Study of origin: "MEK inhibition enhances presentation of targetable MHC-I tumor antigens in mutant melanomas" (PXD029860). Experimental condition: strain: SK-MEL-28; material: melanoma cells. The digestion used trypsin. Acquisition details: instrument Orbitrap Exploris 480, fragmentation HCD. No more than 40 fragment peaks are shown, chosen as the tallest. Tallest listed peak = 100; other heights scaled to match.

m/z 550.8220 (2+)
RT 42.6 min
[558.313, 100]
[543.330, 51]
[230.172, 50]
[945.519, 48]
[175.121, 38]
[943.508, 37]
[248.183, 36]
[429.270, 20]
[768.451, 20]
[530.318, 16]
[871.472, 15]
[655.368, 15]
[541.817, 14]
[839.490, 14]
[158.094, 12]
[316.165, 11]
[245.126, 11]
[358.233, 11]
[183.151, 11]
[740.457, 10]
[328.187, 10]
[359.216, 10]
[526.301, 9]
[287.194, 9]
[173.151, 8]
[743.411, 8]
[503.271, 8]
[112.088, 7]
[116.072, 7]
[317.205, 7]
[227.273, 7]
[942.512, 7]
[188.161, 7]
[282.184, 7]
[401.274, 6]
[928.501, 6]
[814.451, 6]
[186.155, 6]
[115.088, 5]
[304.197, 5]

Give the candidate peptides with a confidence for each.
[+229.1629]-GAAEPIASR
Posterior probability: 0.99

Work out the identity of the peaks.
mz,ion
558.313,b4+
543.330,y5+
230.172,tag ion
175.121,y1+
429.270,b3+
768.451,b6+
530.318,a4+
655.368,b5+
541.817,precursor-H2O++
839.490,b7+
158.094,y1-NH3+
316.165,y3-NH3+
245.126,y2-NH3+
358.233,b2+
740.457,a6+
526.301,y5-NH3+
287.194,b1+
743.411,y7+
112.088,imm(R-NH3)
282.184,internal PIA
401.274,a3+
814.451,y8+

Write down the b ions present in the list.
b1, b2, b3, b4, b5, b6 and b7.

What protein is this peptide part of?
Citron Rho-interacting kinase (CIT, O14578), residues 15 to 23.

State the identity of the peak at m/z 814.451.
The peak at m/z 814.451 comes from y8+, that is, the last 8 residues (AAEPIASR), charge 1+.